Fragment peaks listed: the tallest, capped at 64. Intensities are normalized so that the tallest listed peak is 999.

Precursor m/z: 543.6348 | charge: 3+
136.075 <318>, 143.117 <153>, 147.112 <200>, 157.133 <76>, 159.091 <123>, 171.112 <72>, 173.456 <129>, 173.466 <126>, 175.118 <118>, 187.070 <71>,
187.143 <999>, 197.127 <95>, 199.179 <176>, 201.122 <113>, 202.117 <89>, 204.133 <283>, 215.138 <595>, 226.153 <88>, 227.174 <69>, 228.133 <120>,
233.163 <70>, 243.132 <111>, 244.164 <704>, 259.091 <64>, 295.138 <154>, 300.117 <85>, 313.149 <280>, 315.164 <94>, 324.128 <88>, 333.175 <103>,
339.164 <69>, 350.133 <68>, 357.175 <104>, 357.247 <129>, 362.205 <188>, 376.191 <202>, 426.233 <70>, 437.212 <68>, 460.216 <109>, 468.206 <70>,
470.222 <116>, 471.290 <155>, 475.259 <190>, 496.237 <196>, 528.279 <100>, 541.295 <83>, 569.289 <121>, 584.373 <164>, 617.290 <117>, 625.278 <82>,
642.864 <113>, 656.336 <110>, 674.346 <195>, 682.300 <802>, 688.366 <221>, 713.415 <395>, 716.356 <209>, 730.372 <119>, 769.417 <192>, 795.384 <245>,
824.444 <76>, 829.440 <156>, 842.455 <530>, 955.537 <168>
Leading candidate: TLFPSQIEELNLPK, 99%
PTMs: none | Chemical formula: C75H121N17O23 | Monoisotopic mass: 1627.8821 Da | Cleavages seen: 10 of 13 | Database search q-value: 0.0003 | Residues whose order the peaks leave open: T1-L2, P4-Q6
Interpreted peaks:
y1	147.112
y2	244.164
y3	357.247
y4	471.290
y5	584.373
y6	713.415
y7	842.455
y8	955.537
b2	215.138
b3	362.205
b6	674.346
y2-H2O	226.153
y7-H2O	824.444
b2-H2O	197.127
b5-H2O	528.279
b6-H2O	656.336
b7-H2O	769.417
a2	187.143
LN internal	228.133
IE internal	243.132
EE internal	259.091
PSQ-H2O internal	295.138
PSQ internal	313.149
ELN-H2O internal	339.164
ELN internal	357.175
PSQI internal	426.233
FPSQ internal	460.216

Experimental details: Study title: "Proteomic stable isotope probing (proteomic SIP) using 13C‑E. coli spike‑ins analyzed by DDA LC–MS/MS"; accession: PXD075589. Digestion protease: trypsin. Instrument: Orbitrap Fusion, HCD.